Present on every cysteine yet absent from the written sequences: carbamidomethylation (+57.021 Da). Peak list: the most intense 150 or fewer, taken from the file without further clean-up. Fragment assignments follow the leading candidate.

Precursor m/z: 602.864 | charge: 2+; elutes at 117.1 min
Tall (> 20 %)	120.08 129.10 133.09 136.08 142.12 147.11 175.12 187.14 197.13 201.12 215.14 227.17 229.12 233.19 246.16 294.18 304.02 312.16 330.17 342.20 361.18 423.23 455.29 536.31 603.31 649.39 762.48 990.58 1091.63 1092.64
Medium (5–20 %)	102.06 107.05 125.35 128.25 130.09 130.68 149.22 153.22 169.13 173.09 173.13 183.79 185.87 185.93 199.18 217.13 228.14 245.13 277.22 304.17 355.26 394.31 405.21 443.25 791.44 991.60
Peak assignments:
102.06	imm E
120.08	imm F
129.10	y1-H2O
130.09	y1-NH3
147.11	y1
187.14	a2
197.13	b2-H2O
215.14	b2
294.18	y2
312.16	b3-H2O
330.17	b3
342.20	int(DIL)
405.21	y3-H2O
423.23	y3
443.25	b4
455.29	int(DILL)
536.31	y4
649.39	y5
762.48	y6
990.58	y8
1091.63	y9
Candidate: ITDILLIEFK, 99%
Modifications: none; Calculated mass: 1203.7115 Da; Matched intensity: 42%; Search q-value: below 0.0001; Neutral mass: 1203.713 Da

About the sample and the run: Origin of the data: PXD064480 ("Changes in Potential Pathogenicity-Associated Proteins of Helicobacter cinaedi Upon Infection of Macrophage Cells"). Biological source: Helicobacter cinaedi CCUG 18818 = ATCC BAA-847. Recorded for this sample: strain: ATCC BAA-847. Enzymatic digestion was performed using trypsin. Analysis was carried out on Q Exactive HF.